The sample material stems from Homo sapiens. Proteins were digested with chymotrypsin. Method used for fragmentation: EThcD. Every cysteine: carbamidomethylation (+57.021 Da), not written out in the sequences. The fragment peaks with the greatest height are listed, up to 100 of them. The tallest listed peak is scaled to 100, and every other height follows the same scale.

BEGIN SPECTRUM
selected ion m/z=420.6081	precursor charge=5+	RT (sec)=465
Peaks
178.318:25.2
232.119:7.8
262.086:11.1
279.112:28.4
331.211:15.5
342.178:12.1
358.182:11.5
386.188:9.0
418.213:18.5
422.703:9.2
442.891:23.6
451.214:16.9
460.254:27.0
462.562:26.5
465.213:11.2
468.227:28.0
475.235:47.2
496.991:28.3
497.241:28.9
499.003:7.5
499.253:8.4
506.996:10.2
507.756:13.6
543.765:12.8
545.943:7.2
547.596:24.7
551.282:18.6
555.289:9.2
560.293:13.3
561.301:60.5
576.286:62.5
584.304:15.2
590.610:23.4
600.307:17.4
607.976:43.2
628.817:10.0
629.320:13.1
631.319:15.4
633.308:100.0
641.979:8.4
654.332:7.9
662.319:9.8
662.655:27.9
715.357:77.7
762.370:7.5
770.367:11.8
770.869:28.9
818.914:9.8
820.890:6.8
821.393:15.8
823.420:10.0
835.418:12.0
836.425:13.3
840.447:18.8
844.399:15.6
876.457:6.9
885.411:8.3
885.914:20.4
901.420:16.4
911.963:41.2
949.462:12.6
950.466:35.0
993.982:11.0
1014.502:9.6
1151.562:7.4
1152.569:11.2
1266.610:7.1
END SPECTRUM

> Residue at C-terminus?
Leucine or isoleucine (L/I)

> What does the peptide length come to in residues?
Number of residues: 18.

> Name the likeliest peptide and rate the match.
1) TCSVLHEGLHNHHTEKSL (99%)

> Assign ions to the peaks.
262.09 (b2), 279.11 (c2), 331.21 (z3), 358.18 (c6++), 418.21 (z7++), 422.70 (c7++), 451.21 (c8++), 460.25 (z4), 462.56 (z12+++), 465.21 (c4), 468.23 (c12+++), 475.24 (z8++), 507.76 (c9++), 543.77 (z9++), 545.94 (z14+++), 547.60 (c14+++), 551.28 (y14+++), 560.29 (y5-NH3), 561.30 (z5), 576.29 (c10++), 584.30 (y15+++), 590.61 (c15+++), 600.31 (z10++), 607.98 (z16+++), 628.82 (z11++), 629.32 (z11++ 13C), 633.31 (c11++), 662.32 (c17+++), 715.36 (c6), 770.37 (c13++), 820.89 (c14++), 835.42 (z7), 836.43 (z7+H), 844.40 (c7), 885.41 (c15++), 901.42 (c8), 949.46 (z8), 950.47 (z8+H), 1014.50 (c9), 1151.56 (c10)

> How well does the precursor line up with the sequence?
The error is +1.3 ppm, given a calculated m/z of 420.6076.

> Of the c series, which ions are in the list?
c2, c4, c6, c7, c8, c9, c10, c11, c12, c13, c14, c15 and c17.